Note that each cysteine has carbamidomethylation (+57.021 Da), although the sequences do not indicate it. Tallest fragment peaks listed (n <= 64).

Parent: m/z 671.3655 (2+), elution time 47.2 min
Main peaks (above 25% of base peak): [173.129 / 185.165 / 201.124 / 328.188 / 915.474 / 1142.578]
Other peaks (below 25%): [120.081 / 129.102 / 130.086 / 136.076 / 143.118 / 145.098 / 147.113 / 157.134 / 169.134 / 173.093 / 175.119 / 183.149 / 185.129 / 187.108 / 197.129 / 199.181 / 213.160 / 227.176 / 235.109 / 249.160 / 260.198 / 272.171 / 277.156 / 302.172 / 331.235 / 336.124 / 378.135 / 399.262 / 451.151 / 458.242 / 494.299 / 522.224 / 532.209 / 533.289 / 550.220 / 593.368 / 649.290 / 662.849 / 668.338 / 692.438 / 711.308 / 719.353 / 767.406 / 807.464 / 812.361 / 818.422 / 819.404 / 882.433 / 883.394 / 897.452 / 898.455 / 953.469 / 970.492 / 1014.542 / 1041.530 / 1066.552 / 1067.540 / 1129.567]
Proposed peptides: {"IVDVPVGEGMLGR": "near certain, 99%"}
Formula: C58H100N16O18S
Share of listed intensity explained: 35%
Bond coverage: 7 of 12
Neutral mass: 1340.716 Da
Peptide ends: one end was not made by the enzyme
Residues whose order the peaks leave open: I1-V2, G7-E8, G9-G12
Peak annotations: 175.119: y(1)+; 185.165: a(2)+; 213.160: b(2)+; 328.188: b(3)+; 458.242: y(9)++; 533.289: y(5)+; 662.849: precursor-NH3++; 719.353: y(7)+; 818.422: y(8)+; 898.455: y(9)-NH3+; 915.474: y(9)+; 1014.542: y(10)+; 1129.567: y(11)+

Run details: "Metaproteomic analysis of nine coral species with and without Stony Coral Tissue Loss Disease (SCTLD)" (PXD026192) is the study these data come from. Conditions of this sample: organism: Pseudodiploria clivosa; material: coral nubbin (tissue with skeleton). Proteolytic enzyme: trypsin. Instrument: Orbitrap Fusion Lumos.